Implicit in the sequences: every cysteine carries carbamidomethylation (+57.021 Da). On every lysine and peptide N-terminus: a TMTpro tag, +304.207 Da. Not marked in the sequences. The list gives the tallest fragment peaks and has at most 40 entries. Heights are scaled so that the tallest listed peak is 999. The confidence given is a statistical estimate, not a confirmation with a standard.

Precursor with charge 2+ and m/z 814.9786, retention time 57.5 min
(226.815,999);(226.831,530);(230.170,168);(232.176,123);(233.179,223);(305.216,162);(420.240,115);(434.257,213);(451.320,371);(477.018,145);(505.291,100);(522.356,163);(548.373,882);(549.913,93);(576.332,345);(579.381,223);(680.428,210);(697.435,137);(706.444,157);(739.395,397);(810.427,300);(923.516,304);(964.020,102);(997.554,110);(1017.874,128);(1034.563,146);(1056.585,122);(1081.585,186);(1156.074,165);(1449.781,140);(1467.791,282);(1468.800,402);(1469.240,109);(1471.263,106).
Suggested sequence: EAAYALGTPK
Certainty: high
Calculated mass: 1627.9431 Da; Error: -0.2 ppm; Residues the ladder does not order: G7-T8
Identified fragments: {"451.320": "y1", "548.373": "y2", "706.444": "y4", "434.257": "b1", "505.291": "b2", "576.332": "b3", "739.395": "b4", "810.427": "b5", "923.516": "b6", "1081.585": "b8", "305.216": "cleaved tag"}

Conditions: The protease here was trypsin. Instrument: Orbitrap Fusion Lumos.